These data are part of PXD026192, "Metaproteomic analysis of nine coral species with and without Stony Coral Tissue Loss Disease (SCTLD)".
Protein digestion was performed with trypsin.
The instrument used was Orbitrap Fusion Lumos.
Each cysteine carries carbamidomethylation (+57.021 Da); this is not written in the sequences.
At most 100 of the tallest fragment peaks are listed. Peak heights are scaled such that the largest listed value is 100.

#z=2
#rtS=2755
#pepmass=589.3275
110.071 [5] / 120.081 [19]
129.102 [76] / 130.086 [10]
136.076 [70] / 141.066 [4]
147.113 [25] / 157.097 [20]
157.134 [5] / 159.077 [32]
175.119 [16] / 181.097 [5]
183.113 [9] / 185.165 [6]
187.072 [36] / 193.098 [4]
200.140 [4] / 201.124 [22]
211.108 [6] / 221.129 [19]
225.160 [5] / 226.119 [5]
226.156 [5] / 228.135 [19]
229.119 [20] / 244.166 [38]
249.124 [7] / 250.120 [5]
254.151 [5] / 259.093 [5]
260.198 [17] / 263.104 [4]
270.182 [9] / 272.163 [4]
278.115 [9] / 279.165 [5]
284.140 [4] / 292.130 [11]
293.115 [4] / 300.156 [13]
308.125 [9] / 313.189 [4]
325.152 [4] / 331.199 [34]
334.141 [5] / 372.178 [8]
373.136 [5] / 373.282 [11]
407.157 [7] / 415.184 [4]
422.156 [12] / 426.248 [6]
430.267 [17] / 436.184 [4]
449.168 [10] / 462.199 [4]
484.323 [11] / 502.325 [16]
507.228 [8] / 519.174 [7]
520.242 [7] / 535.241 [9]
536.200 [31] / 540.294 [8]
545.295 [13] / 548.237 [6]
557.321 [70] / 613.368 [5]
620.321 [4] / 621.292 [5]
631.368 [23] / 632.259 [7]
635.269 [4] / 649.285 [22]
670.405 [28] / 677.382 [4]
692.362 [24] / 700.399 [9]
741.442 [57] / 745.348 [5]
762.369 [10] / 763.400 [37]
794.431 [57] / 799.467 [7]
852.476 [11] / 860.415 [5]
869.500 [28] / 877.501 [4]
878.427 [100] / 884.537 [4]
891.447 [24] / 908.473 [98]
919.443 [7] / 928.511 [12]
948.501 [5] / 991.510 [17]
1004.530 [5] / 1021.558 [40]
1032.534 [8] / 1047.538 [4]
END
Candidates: {"GVINYEEIIK": "secure, 99%"}
PTMs: none
Formula: C54H88N12O17
Calculated monoisotopic mass: 1176.6390 Da
Error: +1.2 ppm
Bonds covered: 8 of 9
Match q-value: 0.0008
Precursor neutral mass: 1176.640 Da
Order not shown by the fragments: G1-V2
Annotated peaks:
129.102 → a2
130.086 → y1-NH3
136.076 → imm. Y
147.113 → y1
157.097 → b2
260.198 → y2
270.182 → b3
372.178 → internal EEI
373.282 → y3
407.157 → internal NYE
422.156 → internal YEE
502.325 → y4
520.242 → internal INYE
535.241 → internal YEEI
536.200 → internal NYEE
631.368 → y5
794.431 → y6
891.447 → y7-NH3
908.473 → y7
1004.530 → y8-NH3
1021.558 → y8
Further peaks fit a co-eluting peptide: TFEVTDLPVR (2+, m/z 588.82): y1 175.119, b2 249.124, y4 484.323, y6 700.399, y7 799.467, y8 928.511